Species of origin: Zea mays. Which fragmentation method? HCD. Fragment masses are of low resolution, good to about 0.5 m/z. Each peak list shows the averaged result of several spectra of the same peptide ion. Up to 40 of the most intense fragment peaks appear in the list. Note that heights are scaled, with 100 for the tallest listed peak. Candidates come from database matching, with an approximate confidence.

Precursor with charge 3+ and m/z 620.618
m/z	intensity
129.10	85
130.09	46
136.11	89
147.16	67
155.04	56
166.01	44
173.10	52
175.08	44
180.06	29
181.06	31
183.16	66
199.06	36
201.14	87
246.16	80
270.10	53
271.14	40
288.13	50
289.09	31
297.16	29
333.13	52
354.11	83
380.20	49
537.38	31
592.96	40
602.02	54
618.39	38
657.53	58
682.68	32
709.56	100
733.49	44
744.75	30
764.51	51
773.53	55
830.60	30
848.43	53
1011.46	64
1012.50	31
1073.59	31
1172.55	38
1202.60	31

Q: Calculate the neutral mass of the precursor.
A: 1858.832 Da. Working: subtract the proton mass 1.00728 from the m/z, then multiply by 3.

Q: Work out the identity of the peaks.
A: {"129.10": "y1-H2O", "147.16": "y1", "173.10": "a2", "201.14": "b2", "246.16": "y2", "297.16": "b3-H2O", "537.38": "y9²⁺", "602.02": "y10²⁺", "709.56": "y12²⁺", "744.75": "y13²⁺", "764.51": "y6", "773.53": "y14²⁺", "830.60": "y15²⁺", "1073.59": "y9", "1202.60": "y10"}

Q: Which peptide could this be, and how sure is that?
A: EANGASQEGDHFEIEVK
Reliability: 99%

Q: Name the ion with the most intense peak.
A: m/z 709.56 is assigned as y12²⁺, that is, the last 12 residues (SQEGDHFEIEVK), charge 2+.

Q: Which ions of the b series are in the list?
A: b2.